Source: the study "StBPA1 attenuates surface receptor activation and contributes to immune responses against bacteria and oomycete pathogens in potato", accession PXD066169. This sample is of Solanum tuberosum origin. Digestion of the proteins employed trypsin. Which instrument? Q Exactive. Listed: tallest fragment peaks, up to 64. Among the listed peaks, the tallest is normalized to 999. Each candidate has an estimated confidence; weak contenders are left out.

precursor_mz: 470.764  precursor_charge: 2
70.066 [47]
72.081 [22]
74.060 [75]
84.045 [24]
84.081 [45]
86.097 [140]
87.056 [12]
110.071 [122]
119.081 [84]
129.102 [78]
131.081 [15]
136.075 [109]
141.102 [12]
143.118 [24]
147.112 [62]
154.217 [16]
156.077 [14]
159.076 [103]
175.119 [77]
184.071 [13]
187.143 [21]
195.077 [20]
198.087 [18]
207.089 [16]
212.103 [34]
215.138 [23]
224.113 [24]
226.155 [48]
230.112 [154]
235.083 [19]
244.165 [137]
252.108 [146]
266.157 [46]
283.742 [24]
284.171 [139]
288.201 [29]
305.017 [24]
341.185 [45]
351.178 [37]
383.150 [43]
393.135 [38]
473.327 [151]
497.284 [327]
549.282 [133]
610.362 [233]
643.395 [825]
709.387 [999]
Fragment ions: 147.112 y1+ +K, 284.171 y2+ +H, 497.284 y4+ +VN, 610.362 y5+ +I, 159.076 b2+ +TG, 230.112 b3+ +A, 129.102 y1-H2O+, 212.103 b3-H2O+, 74.060 a1+, 131.081 a2+, 351.178 internal-VNH, 72.081 V immonium, 84.081 K-NH3 immonium, 86.097 L/I immonium, 87.056 N immonium, 110.071 H immonium
Best match: TGATIVNHK (0.99)
PTMs: none; Elemental formula: C40H69N13O13; Calculated mass: 939.5138 Da; Explained intensity: 33%; Backbone bonds with an ion: 6 of 8; Precursor neutral mass: 939.513 Da; Order taken from the database: T1-G2, V6-N7